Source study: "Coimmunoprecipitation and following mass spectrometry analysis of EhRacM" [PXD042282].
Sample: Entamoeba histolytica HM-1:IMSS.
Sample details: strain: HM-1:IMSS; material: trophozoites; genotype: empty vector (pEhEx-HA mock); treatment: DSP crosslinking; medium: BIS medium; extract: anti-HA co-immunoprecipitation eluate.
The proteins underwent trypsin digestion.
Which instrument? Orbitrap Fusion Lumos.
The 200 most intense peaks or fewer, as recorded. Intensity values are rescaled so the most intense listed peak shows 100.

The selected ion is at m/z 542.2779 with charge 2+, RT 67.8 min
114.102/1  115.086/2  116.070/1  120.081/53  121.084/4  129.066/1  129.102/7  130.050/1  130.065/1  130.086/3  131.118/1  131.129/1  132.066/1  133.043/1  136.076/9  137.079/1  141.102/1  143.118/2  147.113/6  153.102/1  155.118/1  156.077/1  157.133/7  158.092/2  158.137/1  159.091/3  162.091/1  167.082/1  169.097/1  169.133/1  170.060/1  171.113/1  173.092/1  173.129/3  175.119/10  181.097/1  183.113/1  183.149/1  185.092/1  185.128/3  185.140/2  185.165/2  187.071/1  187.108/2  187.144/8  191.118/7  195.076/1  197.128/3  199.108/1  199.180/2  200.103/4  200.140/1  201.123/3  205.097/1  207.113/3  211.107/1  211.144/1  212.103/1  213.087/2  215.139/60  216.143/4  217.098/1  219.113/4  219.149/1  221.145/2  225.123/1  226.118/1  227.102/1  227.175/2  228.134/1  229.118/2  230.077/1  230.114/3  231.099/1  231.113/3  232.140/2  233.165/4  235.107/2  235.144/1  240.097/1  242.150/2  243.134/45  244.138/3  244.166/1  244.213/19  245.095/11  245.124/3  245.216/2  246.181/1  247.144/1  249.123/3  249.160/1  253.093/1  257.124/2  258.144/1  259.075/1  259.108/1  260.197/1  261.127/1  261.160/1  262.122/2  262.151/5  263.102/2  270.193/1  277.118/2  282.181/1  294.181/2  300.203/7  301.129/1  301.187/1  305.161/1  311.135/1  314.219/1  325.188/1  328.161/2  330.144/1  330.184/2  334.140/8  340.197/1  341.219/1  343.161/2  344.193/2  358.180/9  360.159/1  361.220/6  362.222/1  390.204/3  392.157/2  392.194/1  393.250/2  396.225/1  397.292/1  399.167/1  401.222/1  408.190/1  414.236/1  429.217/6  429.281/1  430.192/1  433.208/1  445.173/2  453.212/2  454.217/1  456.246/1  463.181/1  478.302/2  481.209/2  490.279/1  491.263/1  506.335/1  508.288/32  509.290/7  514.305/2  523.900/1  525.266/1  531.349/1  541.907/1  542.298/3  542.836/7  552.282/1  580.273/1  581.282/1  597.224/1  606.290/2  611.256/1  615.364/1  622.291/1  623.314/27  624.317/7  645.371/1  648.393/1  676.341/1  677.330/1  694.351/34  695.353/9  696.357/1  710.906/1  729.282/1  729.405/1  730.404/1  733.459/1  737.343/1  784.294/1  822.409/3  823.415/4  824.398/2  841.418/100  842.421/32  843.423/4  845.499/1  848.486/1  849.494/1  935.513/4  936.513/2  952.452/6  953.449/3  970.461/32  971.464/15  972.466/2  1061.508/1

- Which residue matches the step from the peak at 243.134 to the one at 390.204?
  Delta = 147.070; match: phenylalanine (F) (residue mass 147.068).

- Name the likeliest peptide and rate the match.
  IEFADFVSR
Match probability: 99%
Not ruled out: none found

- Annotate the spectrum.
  [(120.08, "F immonium"), (121.08, "F immonium 13C"), (158.09, "y1-17"), (169.10, "internal-VS-18"), (175.12, "y1"), (187.07, "internal-AD"), (187.11, "internal-VS"), (191.12, "internal-FA-28"), (215.14, "a2"), (216.14, "a2 13C"), (219.11, "internal-FA"), (219.15, "internal-FV-28"), (225.12, "b2-18"), (235.11, "internal-DF-28"), (243.13, "b2"), (244.14, "b2 13C"), (245.12, "y2-17"), (247.14, "internal-FV"), (249.12, "internal-EF-28"), (259.11, "internal-EF-18"), (262.15, "y2"), (263.10, "internal-DF"), (277.12, "internal-EF"), (334.14, "internal-FAD"), (344.19, "y3-17"), (361.22, "y3"), (362.22, "y3 13C"), (390.20, "b3"), (433.21, "internal-ADFV"), (463.18, "internal-EFAD"), (481.21, "internal-FADF"), (490.28, "y4-18"), (491.26, "y4-17"), (508.29, "y4"), (509.29, "y4 13C"), (606.29, "y5-17"), (623.31, "y5"), (624.32, "y5 13C"), (676.34, "y6-18"), (677.33, "y6-17"), (694.35, "y6"), (695.35, "y6 13C"), (696.36, "y6 13C2"), (822.41, "b7"), (823.42, "y7-18"), (824.40, "y7-17"), (841.42, "y7"), (842.42, "y7 13C"), (843.42, "y7 13C2"), (952.45, "y8-18"), (953.45, "y8-18 13C"), (970.46, "y8"), (971.46, "y8 13C"), (972.47, "y8 13C2")]